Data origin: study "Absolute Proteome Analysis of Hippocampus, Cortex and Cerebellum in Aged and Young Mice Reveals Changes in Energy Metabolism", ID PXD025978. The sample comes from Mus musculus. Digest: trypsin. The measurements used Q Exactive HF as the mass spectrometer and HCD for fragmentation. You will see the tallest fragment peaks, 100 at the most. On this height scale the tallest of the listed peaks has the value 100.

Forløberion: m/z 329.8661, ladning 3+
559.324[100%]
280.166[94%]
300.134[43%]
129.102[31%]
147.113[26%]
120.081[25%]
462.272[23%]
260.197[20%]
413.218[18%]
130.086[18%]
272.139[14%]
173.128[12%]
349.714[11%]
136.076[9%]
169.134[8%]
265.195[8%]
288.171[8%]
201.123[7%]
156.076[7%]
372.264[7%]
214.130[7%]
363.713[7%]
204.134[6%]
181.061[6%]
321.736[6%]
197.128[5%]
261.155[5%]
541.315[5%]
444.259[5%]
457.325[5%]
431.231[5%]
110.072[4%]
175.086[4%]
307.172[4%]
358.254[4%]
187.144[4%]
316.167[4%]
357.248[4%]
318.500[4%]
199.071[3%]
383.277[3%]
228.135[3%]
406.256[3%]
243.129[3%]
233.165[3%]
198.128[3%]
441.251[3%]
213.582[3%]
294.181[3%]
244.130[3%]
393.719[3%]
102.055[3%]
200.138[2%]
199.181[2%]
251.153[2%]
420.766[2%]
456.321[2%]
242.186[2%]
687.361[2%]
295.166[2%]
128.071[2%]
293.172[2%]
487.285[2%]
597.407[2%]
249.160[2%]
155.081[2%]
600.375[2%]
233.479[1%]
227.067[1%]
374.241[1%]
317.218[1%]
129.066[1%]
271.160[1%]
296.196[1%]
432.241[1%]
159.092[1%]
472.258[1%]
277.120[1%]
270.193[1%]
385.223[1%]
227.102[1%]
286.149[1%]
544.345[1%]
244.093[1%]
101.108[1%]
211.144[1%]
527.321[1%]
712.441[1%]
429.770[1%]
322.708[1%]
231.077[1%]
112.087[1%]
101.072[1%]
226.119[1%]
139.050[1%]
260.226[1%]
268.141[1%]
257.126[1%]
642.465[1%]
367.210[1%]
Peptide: EDTLRLLK - high
Modifications: none; Elemental formula: C43H78N12O14; Intensity explained: 19%; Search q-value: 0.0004; Organism: Mus musculus; Measured neutral mass: 986.576 Da; Residues the ladder does not order: none
Matched peaks: 147.113 y1 +K, 260.197 y2 +L, 187.144 y3²⁺ +L, 265.195 y4²⁺ +R, 642.465 y5 +L, 321.736 y5²⁺, 372.264 y6²⁺ +T, 429.770 y7²⁺ +D, 129.102 y1-H2O, 130.086 y1-NH3, 242.186 y2-H2O, 420.766 y7-H2O²⁺, 227.067 b2-H2O, 102.055 a1, 101.108 imm K, 112.087 imm R-NH3